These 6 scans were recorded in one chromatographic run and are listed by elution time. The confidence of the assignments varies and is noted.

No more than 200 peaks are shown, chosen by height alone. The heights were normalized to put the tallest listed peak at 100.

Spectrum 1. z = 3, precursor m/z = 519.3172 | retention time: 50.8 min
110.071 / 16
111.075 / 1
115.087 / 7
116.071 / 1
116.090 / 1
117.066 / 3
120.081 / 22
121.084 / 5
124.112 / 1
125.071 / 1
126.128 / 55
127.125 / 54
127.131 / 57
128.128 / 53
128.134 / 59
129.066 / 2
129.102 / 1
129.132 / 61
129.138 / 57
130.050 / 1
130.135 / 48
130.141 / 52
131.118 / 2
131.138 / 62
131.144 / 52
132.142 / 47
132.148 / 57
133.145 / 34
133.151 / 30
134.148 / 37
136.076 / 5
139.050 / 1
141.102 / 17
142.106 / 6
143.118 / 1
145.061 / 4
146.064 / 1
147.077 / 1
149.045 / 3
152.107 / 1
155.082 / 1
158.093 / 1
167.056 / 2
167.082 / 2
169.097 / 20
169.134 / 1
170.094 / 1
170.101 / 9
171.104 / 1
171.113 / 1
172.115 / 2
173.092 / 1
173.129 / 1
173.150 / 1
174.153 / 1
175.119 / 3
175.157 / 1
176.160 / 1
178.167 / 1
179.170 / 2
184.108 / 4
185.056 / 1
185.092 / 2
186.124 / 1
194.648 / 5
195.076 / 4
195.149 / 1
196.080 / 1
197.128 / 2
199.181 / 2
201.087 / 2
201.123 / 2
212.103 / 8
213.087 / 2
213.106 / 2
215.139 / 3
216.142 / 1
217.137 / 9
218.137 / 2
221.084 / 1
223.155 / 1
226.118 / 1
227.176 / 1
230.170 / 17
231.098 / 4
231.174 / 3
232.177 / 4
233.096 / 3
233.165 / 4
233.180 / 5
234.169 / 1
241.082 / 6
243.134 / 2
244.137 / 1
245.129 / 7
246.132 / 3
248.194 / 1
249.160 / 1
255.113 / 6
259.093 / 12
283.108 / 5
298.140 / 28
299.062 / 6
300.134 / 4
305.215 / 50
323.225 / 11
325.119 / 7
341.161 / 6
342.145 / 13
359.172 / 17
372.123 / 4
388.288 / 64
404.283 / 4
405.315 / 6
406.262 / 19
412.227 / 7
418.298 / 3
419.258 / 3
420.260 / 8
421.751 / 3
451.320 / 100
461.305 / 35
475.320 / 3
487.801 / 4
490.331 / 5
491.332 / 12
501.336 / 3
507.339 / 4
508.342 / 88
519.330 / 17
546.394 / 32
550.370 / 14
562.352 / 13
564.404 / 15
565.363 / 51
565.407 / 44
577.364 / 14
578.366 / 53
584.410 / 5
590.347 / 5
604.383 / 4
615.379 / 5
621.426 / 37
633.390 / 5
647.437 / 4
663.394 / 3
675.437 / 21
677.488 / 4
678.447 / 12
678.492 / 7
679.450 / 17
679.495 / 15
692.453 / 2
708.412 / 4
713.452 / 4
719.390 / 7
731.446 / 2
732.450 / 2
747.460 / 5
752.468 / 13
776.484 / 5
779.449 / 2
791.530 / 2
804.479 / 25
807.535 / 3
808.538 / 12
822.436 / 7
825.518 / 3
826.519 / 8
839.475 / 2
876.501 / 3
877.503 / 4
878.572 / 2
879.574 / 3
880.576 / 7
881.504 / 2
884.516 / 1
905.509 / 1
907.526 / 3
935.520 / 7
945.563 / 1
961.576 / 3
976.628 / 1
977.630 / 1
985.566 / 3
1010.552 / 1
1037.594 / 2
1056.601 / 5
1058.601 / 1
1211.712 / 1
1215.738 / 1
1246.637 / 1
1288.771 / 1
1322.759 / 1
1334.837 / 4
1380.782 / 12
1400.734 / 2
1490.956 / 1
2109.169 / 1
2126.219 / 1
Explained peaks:
mz,ion
451.320,y1 +K[TMTpro]
508.342,y2 +G
621.426,y3 +L
752.468,y4 +M
881.504,y5 +E
1010.552,y6 +E
546.394,b2 +LK[TMTpro]
675.437,b3 +E
804.479,b4 +E
935.520,b5 +M
490.331,y2-H2O
647.437,a3
776.484,a4
907.526,a5
822.436,K[TMTpro]EEM internal
305.215,tag ion
126.128,tag reporter
127.125,tag reporter
127.131,tag reporter
128.128,tag reporter
128.134,tag reporter
129.132,tag reporter
129.138,tag reporter
130.135,tag reporter
130.141,tag reporter
131.138,tag reporter
131.144,tag reporter
132.142,tag reporter
132.148,tag reporter
133.145,tag reporter
133.151,tag reporter
134.148,tag reporter
Call: LK[TMTpro]EEMLGK[TMTpro]
Confidence: 99%
Bond coverage: 6 of 7

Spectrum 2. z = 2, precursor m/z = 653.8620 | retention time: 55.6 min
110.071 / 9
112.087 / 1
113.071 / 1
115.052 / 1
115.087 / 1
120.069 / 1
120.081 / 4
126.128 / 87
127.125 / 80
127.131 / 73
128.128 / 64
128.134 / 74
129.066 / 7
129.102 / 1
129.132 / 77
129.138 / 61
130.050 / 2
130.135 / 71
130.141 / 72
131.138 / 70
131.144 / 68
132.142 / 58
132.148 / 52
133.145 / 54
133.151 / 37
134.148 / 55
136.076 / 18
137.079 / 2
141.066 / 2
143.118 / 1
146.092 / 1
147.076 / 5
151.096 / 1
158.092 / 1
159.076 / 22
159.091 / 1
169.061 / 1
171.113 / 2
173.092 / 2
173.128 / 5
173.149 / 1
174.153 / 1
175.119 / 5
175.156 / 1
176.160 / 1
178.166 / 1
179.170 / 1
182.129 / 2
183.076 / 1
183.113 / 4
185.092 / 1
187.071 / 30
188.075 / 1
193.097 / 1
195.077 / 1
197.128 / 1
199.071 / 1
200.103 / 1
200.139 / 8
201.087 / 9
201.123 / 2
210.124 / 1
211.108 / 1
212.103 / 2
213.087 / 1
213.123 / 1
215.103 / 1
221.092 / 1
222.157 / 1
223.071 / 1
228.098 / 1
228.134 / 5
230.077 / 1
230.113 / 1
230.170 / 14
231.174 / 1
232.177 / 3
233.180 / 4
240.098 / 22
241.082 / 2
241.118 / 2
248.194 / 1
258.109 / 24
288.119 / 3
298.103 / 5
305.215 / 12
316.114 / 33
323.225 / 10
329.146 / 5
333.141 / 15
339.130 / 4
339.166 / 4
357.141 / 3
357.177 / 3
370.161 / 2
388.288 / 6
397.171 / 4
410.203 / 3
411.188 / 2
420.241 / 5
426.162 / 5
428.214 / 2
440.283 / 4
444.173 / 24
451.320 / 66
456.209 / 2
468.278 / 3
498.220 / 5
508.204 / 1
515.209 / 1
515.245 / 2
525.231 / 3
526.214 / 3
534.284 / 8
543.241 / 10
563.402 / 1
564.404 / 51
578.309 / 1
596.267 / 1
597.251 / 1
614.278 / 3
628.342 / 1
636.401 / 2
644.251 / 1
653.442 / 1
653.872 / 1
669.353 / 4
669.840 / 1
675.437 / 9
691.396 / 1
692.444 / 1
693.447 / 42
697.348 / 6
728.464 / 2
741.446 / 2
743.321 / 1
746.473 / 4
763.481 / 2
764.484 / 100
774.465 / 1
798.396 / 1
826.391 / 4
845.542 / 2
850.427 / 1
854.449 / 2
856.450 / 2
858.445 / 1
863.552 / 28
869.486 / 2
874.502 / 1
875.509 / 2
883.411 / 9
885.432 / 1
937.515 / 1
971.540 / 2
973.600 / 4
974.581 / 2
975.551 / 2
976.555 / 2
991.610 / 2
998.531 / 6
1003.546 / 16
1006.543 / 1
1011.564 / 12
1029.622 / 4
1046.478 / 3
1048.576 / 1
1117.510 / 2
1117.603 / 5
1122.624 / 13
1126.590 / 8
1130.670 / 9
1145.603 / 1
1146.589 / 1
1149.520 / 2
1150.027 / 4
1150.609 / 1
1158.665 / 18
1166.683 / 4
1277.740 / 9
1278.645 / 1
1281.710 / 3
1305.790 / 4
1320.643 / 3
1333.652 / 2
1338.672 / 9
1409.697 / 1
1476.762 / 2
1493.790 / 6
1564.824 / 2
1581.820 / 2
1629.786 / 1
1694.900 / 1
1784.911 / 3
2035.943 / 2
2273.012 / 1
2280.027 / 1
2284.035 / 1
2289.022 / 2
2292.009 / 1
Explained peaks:
mz,ion
451.320,y1 +K[TMTpro]
564.404,y2 +L
693.447,y3 +E
764.484,y4 +A
863.552,y5 +V
991.610,y6 +Q
187.071,b2 +DA
316.114,b3 +E
444.173,b4 +Q
543.241,b5 +V
614.278,b6 +A
743.321,b7 +E
675.437,y3-H2O
746.473,y4-H2O
845.542,y5-H2O
973.600,y6-H2O
974.581,y6-NH3
169.061,b2-H2O
298.103,b3-H2O
426.162,b4-H2O
525.231,b5-H2O
526.214,b5-NH3
596.267,b6-H2O
597.251,b6-NH3
159.076,a2
288.119,a3
515.245,a5
143.118,VA-CO internal
171.113,VA internal
173.092,AE-CO internal
183.076,AE-H2O internal
200.139,QV-CO internal
201.087,AE internal
228.134,QV internal
230.113,EQ-CO internal
240.098,EQ-H2O internal
258.109,EQ internal
329.146,AEQ internal
339.166,EQV-H2O internal
357.177,EQV internal
428.214,AEQV internal
305.215,tag ion
126.128,tag reporter
127.125,tag reporter
127.131,tag reporter
128.128,tag reporter
128.134,tag reporter
129.132,tag reporter
129.138,tag reporter
130.135,tag reporter
130.141,tag reporter
131.138,tag reporter
131.144,tag reporter
132.142,tag reporter
132.148,tag reporter
133.145,tag reporter
133.151,tag reporter
134.148,tag reporter
188.075,b2 isotope
Call: DAEQVAELK[TMTpro]
Confidence: 99%
Bond coverage: 7 of 8

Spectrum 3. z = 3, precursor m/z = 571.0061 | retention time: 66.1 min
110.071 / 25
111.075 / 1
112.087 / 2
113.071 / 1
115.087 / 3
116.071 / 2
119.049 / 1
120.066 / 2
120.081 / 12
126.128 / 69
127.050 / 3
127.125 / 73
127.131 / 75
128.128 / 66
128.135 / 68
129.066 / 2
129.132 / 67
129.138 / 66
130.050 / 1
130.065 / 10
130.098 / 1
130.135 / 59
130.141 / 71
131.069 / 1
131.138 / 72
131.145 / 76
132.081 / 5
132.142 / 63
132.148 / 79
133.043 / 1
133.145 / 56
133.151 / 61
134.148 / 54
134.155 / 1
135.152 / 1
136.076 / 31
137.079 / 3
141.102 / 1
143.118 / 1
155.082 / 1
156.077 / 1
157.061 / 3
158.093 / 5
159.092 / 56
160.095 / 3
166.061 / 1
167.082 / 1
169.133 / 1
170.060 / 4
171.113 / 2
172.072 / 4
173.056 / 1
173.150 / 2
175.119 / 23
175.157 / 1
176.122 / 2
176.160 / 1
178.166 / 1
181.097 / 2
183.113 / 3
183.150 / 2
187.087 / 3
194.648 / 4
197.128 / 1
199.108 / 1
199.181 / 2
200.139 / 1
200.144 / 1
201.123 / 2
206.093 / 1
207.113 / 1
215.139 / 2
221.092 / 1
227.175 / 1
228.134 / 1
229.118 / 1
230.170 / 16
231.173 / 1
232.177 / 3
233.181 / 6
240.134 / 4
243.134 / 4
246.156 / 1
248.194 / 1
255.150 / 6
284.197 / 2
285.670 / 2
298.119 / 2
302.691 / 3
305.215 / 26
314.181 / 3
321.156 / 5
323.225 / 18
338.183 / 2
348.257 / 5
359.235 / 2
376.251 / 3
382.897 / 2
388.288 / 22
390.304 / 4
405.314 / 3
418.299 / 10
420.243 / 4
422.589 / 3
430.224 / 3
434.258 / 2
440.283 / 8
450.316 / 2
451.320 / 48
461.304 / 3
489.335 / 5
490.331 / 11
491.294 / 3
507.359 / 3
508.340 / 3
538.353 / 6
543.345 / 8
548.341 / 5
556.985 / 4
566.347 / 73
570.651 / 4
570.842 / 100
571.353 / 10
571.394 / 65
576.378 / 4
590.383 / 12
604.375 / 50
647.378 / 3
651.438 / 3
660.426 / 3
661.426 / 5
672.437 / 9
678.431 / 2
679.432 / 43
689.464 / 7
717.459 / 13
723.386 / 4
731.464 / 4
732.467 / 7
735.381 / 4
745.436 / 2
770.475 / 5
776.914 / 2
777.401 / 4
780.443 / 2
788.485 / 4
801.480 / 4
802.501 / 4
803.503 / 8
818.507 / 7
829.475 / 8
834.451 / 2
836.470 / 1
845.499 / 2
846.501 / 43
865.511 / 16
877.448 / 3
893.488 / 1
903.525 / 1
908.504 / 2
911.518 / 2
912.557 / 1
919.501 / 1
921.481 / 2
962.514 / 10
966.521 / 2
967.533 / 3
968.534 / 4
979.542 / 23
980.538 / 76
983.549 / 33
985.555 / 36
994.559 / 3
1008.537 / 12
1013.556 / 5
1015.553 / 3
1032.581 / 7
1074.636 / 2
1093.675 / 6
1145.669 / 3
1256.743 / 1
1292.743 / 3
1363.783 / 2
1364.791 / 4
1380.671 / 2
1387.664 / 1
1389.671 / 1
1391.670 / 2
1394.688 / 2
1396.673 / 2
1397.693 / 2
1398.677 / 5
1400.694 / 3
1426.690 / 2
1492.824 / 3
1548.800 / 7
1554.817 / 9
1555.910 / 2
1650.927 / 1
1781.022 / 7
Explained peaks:
mz,ion
451.320,y1 +K[TMTpro]
566.347,y2 +D
679.432,y3 +L
865.511,y4 +W
994.559,y5 +E
490.331,b2 +K[TMTpro]G
604.375,b3 +N
302.691,b3^2+
717.459,b4 +L
359.235,b4^2+
846.501,b5 +E
1032.581,b6 +W
1145.669,b7 +L
548.341,y2-H2O
661.426,y3-H2O
829.475,b5-NH3
1015.553,b6-NH3
405.314,a1
576.378,a3
689.464,a4
818.507,a5
159.092,imm. W
305.215,tag ion
126.128,tag reporter
127.125,tag reporter
127.131,tag reporter
128.128,tag reporter
128.135,tag reporter
129.132,tag reporter
129.138,tag reporter
130.135,tag reporter
130.141,tag reporter
131.138,tag reporter
131.145,tag reporter
132.142,tag reporter
132.148,tag reporter
133.145,tag reporter
133.151,tag reporter
134.148,tag reporter
134.155,tag reporter
135.152,tag reporter
160.095,imm. W isotope
Call: K[TMTpro]GNLEWLDK[TMTpro]
Confidence: 90%
Bond coverage: 7 of 8

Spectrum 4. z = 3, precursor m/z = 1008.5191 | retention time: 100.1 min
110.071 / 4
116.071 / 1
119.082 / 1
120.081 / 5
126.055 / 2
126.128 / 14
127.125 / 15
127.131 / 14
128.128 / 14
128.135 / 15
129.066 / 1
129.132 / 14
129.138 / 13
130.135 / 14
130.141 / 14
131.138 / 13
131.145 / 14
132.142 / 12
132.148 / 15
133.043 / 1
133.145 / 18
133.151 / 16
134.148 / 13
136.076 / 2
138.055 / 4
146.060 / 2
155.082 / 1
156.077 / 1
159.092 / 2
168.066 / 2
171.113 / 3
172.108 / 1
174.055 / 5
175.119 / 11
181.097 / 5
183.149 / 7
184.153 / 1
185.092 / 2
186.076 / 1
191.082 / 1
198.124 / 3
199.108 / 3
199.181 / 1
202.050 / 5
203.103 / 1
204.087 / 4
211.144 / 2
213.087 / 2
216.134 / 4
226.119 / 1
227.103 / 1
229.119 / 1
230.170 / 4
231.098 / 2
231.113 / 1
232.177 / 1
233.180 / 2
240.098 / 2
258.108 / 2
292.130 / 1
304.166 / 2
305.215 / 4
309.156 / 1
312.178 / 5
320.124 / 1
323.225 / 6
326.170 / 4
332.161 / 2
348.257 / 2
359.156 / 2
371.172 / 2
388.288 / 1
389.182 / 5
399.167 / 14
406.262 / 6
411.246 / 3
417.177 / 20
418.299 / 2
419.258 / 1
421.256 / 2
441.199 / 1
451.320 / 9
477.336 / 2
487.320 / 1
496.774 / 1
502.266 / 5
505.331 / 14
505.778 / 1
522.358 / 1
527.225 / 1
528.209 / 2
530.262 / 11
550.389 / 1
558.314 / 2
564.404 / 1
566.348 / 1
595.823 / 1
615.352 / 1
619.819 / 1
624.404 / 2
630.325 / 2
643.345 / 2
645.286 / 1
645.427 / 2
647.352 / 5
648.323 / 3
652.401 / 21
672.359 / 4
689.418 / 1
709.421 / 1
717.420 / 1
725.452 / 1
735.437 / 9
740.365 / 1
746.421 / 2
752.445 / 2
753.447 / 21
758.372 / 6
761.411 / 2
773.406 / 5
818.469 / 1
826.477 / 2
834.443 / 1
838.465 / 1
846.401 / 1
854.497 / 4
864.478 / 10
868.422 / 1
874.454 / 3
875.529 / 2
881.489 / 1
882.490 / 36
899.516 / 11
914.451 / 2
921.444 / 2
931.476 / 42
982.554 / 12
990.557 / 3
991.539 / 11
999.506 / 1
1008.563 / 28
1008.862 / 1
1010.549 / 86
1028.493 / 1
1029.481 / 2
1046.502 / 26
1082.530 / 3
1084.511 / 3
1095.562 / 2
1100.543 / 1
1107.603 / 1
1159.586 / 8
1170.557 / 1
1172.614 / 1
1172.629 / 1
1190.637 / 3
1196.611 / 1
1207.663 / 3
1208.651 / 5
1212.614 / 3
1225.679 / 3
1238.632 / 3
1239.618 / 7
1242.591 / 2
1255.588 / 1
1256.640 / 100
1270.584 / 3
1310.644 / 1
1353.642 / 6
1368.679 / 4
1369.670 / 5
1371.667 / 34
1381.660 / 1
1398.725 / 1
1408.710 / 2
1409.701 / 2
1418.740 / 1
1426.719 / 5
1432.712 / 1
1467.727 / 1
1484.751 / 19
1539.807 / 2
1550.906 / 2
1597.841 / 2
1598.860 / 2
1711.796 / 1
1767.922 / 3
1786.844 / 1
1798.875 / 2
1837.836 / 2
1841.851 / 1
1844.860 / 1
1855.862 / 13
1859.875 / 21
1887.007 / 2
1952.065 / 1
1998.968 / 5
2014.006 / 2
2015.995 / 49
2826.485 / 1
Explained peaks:
mz,ion
175.119,y1 +R
312.178,y2 +H
411.246,y3 +V
558.314,y4 +F
672.359,y5 +N
773.406,y6 +T
874.454,y7 +T
931.476,y8 +G
1046.502,y9 +D
1159.586,y10 +I
1256.640,y11 +P
1371.667,y12 +D
1484.751,y13 +I
1597.841,y14 +I
2014.006,y17 +PTW[Dioxidation]
406.262,b1 +[TMTpro]-T
505.331,b2 +V
652.401,b3 +F
753.447,b4 +T
882.490,b5 +E
1010.549,b6 +Q
1107.603,b7 +P
1208.651,b8 +T
1426.719,b9 +W[Dioxidation]
1539.807,b10 +I
1767.922,b12 +ID
914.451,y8-NH3
1028.493,y9-H2O
1029.481,y9-NH3
1238.632,y11-H2O
1239.618,y11-NH3
619.819,y11-H2O^2+
1467.727,y13-NH3
1798.875,y15-NH3
487.320,b2-H2O
735.437,b4-H2O
864.478,b5-H2O
1190.637,b8-H2O
1408.710,b9-H2O
477.336,a2
624.404,a3
725.452,a4
854.497,a5
982.554,a6
1398.725,a9
171.113,PT-CO internal
181.097,PT-H2O internal
183.149,PI-CO internal
185.092,DP-CO internal
198.124,QP-CO internal
199.108,PT internal
203.103,TT internal
211.144,PI internal
213.087,DP internal
226.119,QP internal
229.119,ID internal
231.098,TE internal
240.098,EQ-H2O internal
258.108,EQ internal
292.130,TW[Dioxidation]-CO internal
304.166,W[Dioxidation]I-CO internal
320.124,TW[Dioxidation] internal
326.170,IDP internal
332.161,W[Dioxidation]I internal
359.156,TEQ internal
399.167,PTW[Dioxidation]-H2O internal
417.177,PTW[Dioxidation] internal
441.199,DPID internal
530.262,PTW[Dioxidation]I internal
643.345,PTW[Dioxidation]II internal
758.372,PTW[Dioxidation]IID internal
110.071,imm. H
120.081,imm. F
159.092,imm. W
305.215,tag ion
126.128,tag reporter
127.125,tag reporter
127.131,tag reporter
128.128,tag reporter
128.135,tag reporter
129.132,tag reporter
129.138,tag reporter
130.135,tag reporter
130.141,tag reporter
131.138,tag reporter
131.145,tag reporter
132.142,tag reporter
132.148,tag reporter
133.145,tag reporter
133.151,tag reporter
134.148,tag reporter
184.153,PI-CO internal isotope
1409.701,b9-H2O isotope
Call: [TMTpro]-TVFTEQPTW[Dioxidation]IIDPIDGTTNFVHR
Confidence: 90%
Bond coverage: 22 of 22

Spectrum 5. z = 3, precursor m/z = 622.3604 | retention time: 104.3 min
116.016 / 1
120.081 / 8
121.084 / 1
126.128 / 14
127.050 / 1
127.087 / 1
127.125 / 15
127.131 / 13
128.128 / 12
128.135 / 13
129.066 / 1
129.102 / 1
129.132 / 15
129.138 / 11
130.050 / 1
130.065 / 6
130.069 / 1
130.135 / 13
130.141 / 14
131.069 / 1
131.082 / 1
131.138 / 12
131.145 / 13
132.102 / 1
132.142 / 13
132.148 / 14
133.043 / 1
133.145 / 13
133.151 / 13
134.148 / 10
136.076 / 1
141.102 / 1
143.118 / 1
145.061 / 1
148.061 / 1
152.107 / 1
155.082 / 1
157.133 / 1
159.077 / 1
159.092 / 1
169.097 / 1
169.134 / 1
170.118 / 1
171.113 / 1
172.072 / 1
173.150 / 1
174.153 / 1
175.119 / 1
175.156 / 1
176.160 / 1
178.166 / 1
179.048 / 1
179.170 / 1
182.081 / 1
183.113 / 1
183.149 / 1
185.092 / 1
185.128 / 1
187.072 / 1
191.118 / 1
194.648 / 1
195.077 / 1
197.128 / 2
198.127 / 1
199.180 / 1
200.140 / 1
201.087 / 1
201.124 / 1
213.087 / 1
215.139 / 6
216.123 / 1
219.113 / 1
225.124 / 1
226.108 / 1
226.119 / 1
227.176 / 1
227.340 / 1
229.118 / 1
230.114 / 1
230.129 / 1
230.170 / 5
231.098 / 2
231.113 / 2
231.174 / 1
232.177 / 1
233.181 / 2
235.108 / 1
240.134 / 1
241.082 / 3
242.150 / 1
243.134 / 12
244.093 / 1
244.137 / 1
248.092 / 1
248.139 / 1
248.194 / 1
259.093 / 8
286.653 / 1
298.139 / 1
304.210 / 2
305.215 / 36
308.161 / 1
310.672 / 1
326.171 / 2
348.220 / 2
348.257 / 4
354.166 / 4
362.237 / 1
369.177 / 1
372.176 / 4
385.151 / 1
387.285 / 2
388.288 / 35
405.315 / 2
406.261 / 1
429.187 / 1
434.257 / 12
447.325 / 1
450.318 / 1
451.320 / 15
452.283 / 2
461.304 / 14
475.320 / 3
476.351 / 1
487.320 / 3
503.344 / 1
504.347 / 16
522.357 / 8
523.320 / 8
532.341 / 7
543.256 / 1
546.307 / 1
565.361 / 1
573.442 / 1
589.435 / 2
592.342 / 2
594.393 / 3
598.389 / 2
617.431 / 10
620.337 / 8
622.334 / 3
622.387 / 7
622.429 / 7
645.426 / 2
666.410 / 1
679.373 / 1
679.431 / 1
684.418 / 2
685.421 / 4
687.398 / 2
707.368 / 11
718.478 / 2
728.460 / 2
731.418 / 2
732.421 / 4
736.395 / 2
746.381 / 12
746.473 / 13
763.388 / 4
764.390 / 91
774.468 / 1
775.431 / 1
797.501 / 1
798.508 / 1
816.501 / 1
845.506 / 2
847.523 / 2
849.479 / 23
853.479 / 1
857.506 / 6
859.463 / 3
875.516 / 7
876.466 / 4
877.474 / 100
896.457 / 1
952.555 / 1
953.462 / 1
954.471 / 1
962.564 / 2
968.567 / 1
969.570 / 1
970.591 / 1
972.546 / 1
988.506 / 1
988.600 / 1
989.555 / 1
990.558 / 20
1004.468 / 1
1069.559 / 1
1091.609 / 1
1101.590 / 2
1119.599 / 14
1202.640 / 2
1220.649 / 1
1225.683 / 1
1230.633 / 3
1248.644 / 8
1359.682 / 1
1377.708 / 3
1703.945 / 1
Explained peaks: no ion series assigned
Call: unidentified

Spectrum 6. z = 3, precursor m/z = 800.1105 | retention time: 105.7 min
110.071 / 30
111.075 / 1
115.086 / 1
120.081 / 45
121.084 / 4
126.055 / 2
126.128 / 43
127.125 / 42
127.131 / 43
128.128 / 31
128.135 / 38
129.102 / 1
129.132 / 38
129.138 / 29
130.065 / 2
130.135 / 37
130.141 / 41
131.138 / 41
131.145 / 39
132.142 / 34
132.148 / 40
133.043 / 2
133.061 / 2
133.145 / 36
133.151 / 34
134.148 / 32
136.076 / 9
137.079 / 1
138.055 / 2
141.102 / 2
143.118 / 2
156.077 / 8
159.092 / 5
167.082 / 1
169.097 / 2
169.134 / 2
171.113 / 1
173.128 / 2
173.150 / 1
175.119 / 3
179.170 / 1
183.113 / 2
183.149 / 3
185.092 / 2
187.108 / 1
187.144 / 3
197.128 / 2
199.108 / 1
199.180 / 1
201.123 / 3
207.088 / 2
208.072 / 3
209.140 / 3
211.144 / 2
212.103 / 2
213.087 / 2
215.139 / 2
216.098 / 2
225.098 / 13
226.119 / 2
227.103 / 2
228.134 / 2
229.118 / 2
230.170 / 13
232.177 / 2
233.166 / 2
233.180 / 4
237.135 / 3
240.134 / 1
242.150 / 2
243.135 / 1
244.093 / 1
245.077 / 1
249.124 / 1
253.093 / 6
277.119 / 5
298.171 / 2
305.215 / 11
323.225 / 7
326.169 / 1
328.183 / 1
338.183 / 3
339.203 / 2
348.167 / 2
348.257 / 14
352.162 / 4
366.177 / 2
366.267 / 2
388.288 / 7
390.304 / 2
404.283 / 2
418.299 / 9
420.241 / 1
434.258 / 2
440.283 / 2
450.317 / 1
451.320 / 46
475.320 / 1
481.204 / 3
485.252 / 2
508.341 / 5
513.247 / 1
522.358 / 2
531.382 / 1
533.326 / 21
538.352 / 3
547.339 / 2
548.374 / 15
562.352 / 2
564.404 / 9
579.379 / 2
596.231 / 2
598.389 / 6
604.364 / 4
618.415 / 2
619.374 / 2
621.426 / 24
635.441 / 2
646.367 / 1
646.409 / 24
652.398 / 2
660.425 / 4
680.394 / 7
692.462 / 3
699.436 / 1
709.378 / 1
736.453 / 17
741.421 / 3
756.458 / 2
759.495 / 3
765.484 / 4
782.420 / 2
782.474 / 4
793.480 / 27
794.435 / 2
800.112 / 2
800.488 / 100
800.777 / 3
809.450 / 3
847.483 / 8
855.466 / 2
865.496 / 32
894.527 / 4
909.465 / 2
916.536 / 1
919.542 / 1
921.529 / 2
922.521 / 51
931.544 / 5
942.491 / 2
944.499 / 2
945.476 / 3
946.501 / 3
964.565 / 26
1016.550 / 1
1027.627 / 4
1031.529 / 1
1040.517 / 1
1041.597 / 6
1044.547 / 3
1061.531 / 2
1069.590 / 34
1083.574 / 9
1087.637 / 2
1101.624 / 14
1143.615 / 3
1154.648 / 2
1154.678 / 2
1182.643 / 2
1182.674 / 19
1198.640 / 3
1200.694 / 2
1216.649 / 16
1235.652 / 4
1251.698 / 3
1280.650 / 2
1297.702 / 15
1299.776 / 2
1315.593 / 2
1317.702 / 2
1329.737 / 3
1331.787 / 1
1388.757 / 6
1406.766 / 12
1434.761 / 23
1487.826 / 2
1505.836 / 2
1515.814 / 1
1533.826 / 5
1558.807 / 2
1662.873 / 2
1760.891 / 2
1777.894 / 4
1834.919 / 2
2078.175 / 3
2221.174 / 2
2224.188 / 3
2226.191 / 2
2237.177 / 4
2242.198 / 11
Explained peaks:
mz,ion
451.320,y1 +K[TMTpro]
564.404,y2 +L
621.426,y3 +G
736.453,y4 +D
865.496,y5 +E
964.565,y6 +V
1101.624,y7 +H
1216.649,y8 +N[Deamidated]
1329.737,y9 +L
418.299,b1 +[TMTpro]-L
533.326,b2 +D
646.409,b3 +I
793.480,b4 +F
922.521,b5 +E
1069.590,b6 +F
1182.674,b7 +L
1297.702,b8 +N[Deamidated]
1434.761,b9 +H
1533.826,b10 +V
1662.873,b11 +E
1777.894,b12 +D
1834.919,b13 +G
847.483,y5-H2O
1198.640,y8-H2O
1515.814,b10-H2O
390.304,a1
618.415,a3
765.484,a4
894.527,a5
1041.597,a6
1154.678,a7
1406.766,a9
1505.836,a10
794.435,parent-NH3^3+
800.112,parent^3+
143.118,GL-CO internal
171.113,GL internal
201.123,DI-CO internal
209.140,HV-CO internal
225.098,N[Deamidated]H-CO internal
229.118,DI internal
237.135,HV internal
245.077,ED internal
249.124,FE-CO internal
253.093,N[Deamidated]H internal
277.119,FE internal
352.162,N[Deamidated]HV internal
366.177,LN[Deamidated]H internal
481.204,N[Deamidated]HVE internal
513.247,FLN[Deamidated]H internal
110.071,imm. H
120.081,imm. F
305.215,tag ion
126.128,tag reporter
127.125,tag reporter
127.131,tag reporter
128.128,tag reporter
128.135,tag reporter
129.132,tag reporter
129.138,tag reporter
130.135,tag reporter
130.141,tag reporter
131.138,tag reporter
131.145,tag reporter
132.142,tag reporter
132.148,tag reporter
133.145,tag reporter
133.151,tag reporter
134.148,tag reporter
111.075,imm. H isotope
121.084,imm. F isotope
Call: [TMTpro]-LDIFEFLN[Deamidated]HVEDGLK[TMTpro]
Confidence: 99%
Bond coverage: 14 of 14

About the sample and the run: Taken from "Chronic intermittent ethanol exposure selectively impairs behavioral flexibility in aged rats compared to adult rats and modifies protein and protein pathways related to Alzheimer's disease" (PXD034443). Biological source: Rattus norvegicus. Sample details: material: hippocampus; time: young adult (8 weeks old at start); tmt mix: ethanol gavage and water gavage rats; fraction: 4. Protein digestion was performed with trypsin. Instrument of acquisition: Q Exactive HF.